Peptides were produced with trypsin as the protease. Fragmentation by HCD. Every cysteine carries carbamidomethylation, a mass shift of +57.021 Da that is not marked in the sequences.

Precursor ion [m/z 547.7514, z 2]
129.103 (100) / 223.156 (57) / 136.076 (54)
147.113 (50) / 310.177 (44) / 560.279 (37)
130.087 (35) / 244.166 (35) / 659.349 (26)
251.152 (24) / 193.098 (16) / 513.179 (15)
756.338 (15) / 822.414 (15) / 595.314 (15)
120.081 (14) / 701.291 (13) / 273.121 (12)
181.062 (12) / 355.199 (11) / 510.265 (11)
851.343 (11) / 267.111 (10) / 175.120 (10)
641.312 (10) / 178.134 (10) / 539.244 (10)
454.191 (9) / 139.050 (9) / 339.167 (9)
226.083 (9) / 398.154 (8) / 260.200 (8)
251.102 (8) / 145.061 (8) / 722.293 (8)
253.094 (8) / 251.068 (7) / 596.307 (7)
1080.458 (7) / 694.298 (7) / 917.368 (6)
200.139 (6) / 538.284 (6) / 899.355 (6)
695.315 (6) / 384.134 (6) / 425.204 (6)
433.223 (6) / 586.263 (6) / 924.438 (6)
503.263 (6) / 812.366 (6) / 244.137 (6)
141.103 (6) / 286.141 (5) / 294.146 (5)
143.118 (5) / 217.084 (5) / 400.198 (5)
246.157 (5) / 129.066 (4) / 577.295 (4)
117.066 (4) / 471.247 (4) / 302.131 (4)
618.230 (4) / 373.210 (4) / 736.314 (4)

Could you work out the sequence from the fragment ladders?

The precursor ion at m/z 547.7514 carries charge 2+, so its neutral mass is 1093.488 Da.

y ladder from the C-terminus, baseline water + proton = 19.018:
y1 147.113: +128.095 = K
y2 244.166: +97.053 = P
y3 373.210: +129.044 = E
y4 510.265: +137.055 = H
y5 641.312: +131.047 = M
y6 756.338: +115.026 = D
Taking the last y ion from MH+ leaves 338.16 = a stretch of undetermined residues

b series (read from the N-terminus; start 1.007, a proton):
b 226.083: +225.076 = a stretch of undetermined residues
b 339.167: +113.084 = L/I
b 454.191: +115.024 = D
b 722.293: +268.102 = tentatively H + M, order unknown
b 851.343: +129.050 = E
MH+ minus water minus the last b ion: 225.14 = tentatively K + P, order unknown

The steps fix (225.076 Da)LDMHEPK, where a mass stands for residues that they leave open. Leu and Ile weigh the same, so both are written L.

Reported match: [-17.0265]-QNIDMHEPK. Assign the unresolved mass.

225.076: [-17.0265]-QN, 225.075 by calculation
Peptide mass: 1093.486 Da (calculated).

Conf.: 0.99
Matched peaks: {"129.103": "y1-18", "130.087": "y1-17", "147.113": "y1", "226.083": "b2", "244.166": "y2", "339.167": "b3", "355.199": "y3-18", "373.210": "y3", "384.134": "int(DMH)", "454.191": "b4", "510.265": "y4", "513.179": "int(DMHE)", "539.244": "p-17(2+)", "641.312": "y5", "694.298": "a6", "722.293": "b6", "756.338": "y6", "851.343": "b7"}
Likely co-fragmented peptide: HIGYDDESKGLDYK (3+, m/z 547.26): b2 251.152, y2 310.177, y3 425.204, b5 586.263, y5 595.314, b6 701.291, b8 917.368